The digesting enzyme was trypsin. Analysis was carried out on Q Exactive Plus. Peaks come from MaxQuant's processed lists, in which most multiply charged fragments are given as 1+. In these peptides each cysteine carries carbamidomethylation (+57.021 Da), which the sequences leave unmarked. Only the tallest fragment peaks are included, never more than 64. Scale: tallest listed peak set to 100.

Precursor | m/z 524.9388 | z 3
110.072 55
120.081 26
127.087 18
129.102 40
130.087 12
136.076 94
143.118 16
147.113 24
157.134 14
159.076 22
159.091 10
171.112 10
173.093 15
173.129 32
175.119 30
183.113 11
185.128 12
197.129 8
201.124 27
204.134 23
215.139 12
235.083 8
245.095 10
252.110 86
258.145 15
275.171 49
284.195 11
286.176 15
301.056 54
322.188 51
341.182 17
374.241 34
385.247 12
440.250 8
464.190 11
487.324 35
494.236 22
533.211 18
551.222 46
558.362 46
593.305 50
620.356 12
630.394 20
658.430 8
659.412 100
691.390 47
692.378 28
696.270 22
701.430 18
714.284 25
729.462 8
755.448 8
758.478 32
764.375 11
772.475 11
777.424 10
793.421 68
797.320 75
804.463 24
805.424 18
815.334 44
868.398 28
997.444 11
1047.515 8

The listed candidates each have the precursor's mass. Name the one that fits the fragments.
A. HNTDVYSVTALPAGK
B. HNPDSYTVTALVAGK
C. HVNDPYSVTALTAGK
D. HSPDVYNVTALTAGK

Candidate B: HNPDSYTVTALVAGK.

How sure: 0.99
Ion assignments: 147.113 is y1, 204.134 is y2, 275.171 is y3, 374.241 is y4, 487.324 is y5, 558.362 is y6, 659.412 is y7, 758.478 is y8, 252.110 is b2, 464.190 is b4, 551.222 is b5, 714.284 is b6, 815.334 is b7, 129.102 is y1-H2O, 130.087 is y1-NH3, 258.145 is y3-NH3, 235.083 is b2-NH3, 533.211 is b5-H2O, 696.270 is b6-H2O, 797.320 is b7-H2O, 997.444 is b9-H2O, 143.118 is internal VA-CO, 157.134 is internal AL-CO, 171.112 is internal VA, 173.093 is internal TA, 173.129 is internal TV-CO, 183.113 is internal TV-H2O, 185.128 is internal AL, 201.124 is internal TV, 284.195 is internal ALV, 286.176 is internal TAL, 385.247 is internal VTAL, 110.072 is imm(H), 136.076 is imm(Y)